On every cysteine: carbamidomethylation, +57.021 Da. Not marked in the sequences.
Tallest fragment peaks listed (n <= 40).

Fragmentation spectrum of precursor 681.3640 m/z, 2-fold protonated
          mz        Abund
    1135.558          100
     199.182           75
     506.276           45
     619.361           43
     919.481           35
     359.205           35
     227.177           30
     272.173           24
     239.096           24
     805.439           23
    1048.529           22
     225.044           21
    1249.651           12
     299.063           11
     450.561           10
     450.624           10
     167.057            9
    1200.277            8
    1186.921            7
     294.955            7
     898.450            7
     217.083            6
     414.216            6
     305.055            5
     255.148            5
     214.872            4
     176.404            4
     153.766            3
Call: ILSENWLFSPR
ID confidence: high, 99%
Mods: none | Explained intensity: 76% | Bond coverage: 8 of 10 | Source protein: Uncharacterized protein C11orf42 (C11orf42, Q8N5U0) | Location: 288-298 | Species: Homo sapiens | Order not shown by the fragments: P10-R11
Peak annotations:
m/z 199.182: a2
m/z 217.083: int(SE)
m/z 227.177: b2
m/z 255.148: y2-17
m/z 272.173: y2
m/z 359.205: y3
m/z 414.216: int(NWL)
m/z 506.276: y4
m/z 619.361: y5
m/z 805.439: y6
m/z 919.481: y7
m/z 1048.529: y8
m/z 1135.558: y9

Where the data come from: Sampled organism(s): Homo sapiens. Frag. method: HCD.